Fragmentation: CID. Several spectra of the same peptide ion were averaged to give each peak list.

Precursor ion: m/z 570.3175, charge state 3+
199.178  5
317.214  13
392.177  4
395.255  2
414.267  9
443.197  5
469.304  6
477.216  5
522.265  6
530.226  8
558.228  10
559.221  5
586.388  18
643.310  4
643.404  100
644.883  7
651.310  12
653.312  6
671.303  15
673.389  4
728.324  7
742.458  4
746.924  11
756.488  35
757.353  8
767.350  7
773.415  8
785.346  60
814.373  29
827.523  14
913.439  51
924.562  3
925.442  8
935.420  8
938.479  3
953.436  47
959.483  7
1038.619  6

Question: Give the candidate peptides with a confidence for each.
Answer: DTFGHIGGPALGGLVGLK
Certainty: very high

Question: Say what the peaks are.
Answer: y3+ 317.214, y9++ 414.267, int TFGH 443.197, b10++ 477.216, a5+ 530.226, b5+ 558.228, y6+ 586.388, a6+ 643.310, y7+ 643.404, y14++ 644.883, b6+ 671.303, y15++ 673.389, b7+ 728.324, y16++ 746.924, y8+ 756.488, a8+ 757.353, b8-H2O+ 767.350, b8+ 785.346, y9+ 827.523, y10+ 924.562, a10+ 925.442, b10-H2O+ 935.420, b10+ 953.436, y12+ 1038.619

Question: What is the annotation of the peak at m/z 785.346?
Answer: The ion observed at m/z 785.346 is b8+. It represents the first 8 residues (DTFGHIGG), charge 1+.

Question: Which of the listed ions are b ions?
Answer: b5, b6, b7, b8 and b10.

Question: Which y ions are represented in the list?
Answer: y3, y6, y7, y8, y9, y10, y12, y14, y15 and y16.